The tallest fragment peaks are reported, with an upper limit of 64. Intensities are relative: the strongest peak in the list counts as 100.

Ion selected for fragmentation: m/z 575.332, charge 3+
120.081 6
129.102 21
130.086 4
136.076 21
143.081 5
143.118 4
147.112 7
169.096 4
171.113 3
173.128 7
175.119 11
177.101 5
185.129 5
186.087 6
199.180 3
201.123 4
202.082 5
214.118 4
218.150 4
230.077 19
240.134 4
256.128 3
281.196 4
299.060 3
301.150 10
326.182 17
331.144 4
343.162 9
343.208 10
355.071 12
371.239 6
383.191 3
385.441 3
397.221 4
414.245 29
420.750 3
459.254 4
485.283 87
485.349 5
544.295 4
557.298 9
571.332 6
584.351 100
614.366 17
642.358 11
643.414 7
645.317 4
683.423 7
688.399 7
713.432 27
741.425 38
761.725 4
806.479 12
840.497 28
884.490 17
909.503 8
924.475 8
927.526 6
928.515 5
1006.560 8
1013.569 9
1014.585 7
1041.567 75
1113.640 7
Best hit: SIRD(+57.02)IVVSNVVAAPAR (moderate); alternatively (+57.02)-SIRDIVVSNVVAAPAR (very low)
Too few site-determining ions to place the modification firmly.
Neutral mass: 1722.974 Da
Explained peaks (top candidate):
mz,ion
175.119,y1
343.208,y3
414.245,y4
485.283,y5
584.351,y6
683.423,y7
884.490,y9
201.123,b2
642.358,b5
741.425,b6
840.497,b7
420.750,b7(2+)
927.526,b8
1041.567,b9
326.182,y3-NH3
397.221,y4-NH3
173.128,a2
614.366,a5
713.432,a6
1013.569,a9
143.081,int(AA)
143.118,int(VA-CO)
169.096,int(AP)
171.113,int(VA)
202.082,int(SN)
214.118,int(NV)
240.134,int(AAP)
301.150,int(VSN)

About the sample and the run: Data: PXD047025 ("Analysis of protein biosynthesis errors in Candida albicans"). Source species: Candida albicans. The peptides come from proteins digested with trypsin. Note that the instrument was Q Exactive.